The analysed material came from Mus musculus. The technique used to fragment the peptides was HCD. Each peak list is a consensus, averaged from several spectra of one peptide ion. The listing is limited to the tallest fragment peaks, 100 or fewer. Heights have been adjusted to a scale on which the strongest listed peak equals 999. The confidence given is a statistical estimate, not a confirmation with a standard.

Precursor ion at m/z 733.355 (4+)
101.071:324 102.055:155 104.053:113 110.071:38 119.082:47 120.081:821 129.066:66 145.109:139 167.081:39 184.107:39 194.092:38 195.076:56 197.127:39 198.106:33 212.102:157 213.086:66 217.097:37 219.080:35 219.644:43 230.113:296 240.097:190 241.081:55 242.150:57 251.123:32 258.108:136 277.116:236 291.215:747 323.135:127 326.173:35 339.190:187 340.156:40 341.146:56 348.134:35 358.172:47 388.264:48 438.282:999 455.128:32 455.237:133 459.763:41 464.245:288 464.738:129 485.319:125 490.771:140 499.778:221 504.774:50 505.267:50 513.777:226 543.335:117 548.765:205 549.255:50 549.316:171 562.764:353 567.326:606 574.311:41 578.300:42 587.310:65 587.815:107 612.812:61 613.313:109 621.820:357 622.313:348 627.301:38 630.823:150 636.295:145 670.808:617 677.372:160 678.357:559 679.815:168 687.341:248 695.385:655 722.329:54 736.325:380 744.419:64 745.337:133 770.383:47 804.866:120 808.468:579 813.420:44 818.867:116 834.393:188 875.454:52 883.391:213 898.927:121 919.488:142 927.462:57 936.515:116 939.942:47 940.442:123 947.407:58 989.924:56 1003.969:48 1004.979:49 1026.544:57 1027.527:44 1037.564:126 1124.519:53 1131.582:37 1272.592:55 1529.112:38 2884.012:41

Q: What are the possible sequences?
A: [iTRAQ4plex]-RIEGGSS[Phospho]NVFSMFEQTQIQEFK[iTRAQ4plex]
Estimated probability: 0.90
Alternatives: [iTRAQ4plex]-RIEGGS[Phospho]SNVFSMFEQTQIQEFK[iTRAQ4plex], probability 0.10
Same sequence; the site is what is uncertain.

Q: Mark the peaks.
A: Imm-Q at 101.071; Imm-E at 102.055; Imm-M at 104.053; Imm-F at 120.081; cleaved tag at 145.109; internal-QT-H2O at 212.102; internal-SM at 219.080; y2++ at 219.644; internal-QT at 230.113; internal-EQ-H2O at 240.097; internal-QI at 242.150; internal-EQ at 258.108; internal-FE at 277.116; y1+ at 291.215; y4-H2O++ at 339.190; internal-QTQ-H2O at 340.156; internal-QTQ at 358.172; y2+ at 438.282; y6-H2O++ at 459.763; b8-H3PO4++ at 464.245; b8-H3PO4++ M+1 at 464.738; b9-H3PO4++ at 513.777; b3+ at 543.335; y3-H2O+ at 549.316; b9++ at 562.764; y3+ at 567.326; y8-H2O++ at 574.311; b10-H3PO4++ at 587.310; b11-H3PO4++ at 630.823; b10++ at 636.295; b11-H2O++ at 670.808; y4-H2O+ at 677.372; y4-NH3+ at 678.357; b11++ at 679.815; y4+ at 695.385; b12-H2O++ at 736.325; b6+ at 744.419; b12++ at 745.337; y5+ at 808.468; b13++ at 818.867; b14-H3PO4++ at 834.393; b14++ at 883.391; y6-NH3+ at 919.488; y6+ at 936.515; b9-H3PO4+ at 1026.544; y7+ at 1037.564; b9+ at 1124.519

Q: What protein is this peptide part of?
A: Myosin regulatory light chain 2, ventricular/cardiac muscle isoform (Myl2, P51667), residues 9 to 30.

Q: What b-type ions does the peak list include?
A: b3, b6, b9, b10, b11, b12, b13 and b14.

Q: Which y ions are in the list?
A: y1, y2, y3, y4, y5, y6 and y7.

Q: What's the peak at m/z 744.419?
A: The signal at m/z 744.419 is annotated b6+: the first 6 residues (RIEGGS), charge 1+.